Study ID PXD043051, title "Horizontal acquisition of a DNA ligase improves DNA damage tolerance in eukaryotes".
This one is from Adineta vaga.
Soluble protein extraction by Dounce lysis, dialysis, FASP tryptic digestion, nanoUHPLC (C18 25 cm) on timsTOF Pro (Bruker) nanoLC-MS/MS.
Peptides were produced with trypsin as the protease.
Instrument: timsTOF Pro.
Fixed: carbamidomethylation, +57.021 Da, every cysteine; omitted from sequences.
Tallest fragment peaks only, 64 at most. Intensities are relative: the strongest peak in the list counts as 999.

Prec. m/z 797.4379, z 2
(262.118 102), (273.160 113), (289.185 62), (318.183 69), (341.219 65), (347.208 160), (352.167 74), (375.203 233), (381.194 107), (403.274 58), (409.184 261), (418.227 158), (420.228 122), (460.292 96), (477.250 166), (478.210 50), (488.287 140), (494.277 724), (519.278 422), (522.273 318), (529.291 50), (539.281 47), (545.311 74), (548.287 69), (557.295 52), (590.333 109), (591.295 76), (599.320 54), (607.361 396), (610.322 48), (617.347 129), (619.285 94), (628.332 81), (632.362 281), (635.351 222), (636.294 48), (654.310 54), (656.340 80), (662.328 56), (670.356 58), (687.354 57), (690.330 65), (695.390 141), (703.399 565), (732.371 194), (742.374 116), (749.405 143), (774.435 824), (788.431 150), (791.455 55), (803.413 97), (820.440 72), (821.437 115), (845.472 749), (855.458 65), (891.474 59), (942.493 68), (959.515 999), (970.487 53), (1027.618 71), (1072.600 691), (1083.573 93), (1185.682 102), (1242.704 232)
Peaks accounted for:
y3 +AAK	289.185
y4 +E	418.227
y5 +T	519.278
y6 +L	632.362
y7 +A	703.399
y8 +A	774.435
y9 +A	845.472
y10 +N	959.515
y11 +L	1072.600
y12 +L	1185.682
y13 +G	1242.704
y14(2+) +F	695.390
b3 +FGF	352.167
b4 +G	409.184
b5 +L	522.273
b6 +L	635.351
b7 +N	749.405
b8 +A	820.440
b9 +A	891.474
y10-NH3	942.493
b6-H2O	617.347
b7-NH3	732.371
b8-NH3	803.413
a4	381.194
a5	494.277
a6	607.361
precursor-H2O(2+)	788.431
internal-GFG	262.118
internal-FGL	318.183
internal-LLN	341.219
internal-GFGL	375.203
Proposed peptides:
1. FGFGLLNAAALTEAAK: near certain
Theoretical neutral mass: 1592.8562 Da | Cleavages seen: 12 of 15 | Order taken from the database: F1-G2, A14-K16